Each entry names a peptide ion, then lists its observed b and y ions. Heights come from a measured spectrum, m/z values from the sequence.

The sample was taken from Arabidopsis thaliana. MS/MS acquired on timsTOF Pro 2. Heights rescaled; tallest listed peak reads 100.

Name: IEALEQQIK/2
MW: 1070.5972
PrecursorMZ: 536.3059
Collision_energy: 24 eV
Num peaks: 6
516.31 79 y4
645.36 88 y5
758.44 8 y6
829.48 100 y7
925.50 59 b8
958.52 77 y8

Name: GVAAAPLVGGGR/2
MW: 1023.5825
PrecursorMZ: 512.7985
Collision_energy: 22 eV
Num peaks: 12
299.17 82 b4
346.18 70 y4
370.21 63 b5
445.25 40 y5
467.26 69 b6
558.34 45 y6
655.39 100 y7
679.41 79 b8
726.43 42 y8
736.44 49 b9
797.46 70 y9
868.50 45 y10

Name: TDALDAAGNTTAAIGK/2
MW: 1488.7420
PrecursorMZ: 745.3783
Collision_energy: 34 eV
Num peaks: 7
288.12 100 b3
587.27 79 b6
661.39 33 y7
903.49 52 y10
974.53 85 y11
1089.55 71 y12
1102.50 63 b12

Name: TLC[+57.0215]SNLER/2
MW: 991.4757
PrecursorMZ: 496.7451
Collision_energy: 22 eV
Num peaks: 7
304.16 60 y2
375.17 66 b3
417.25 63 y3
531.29 42 y4
618.32 60 y5
778.35 100 y6
891.44 61 y7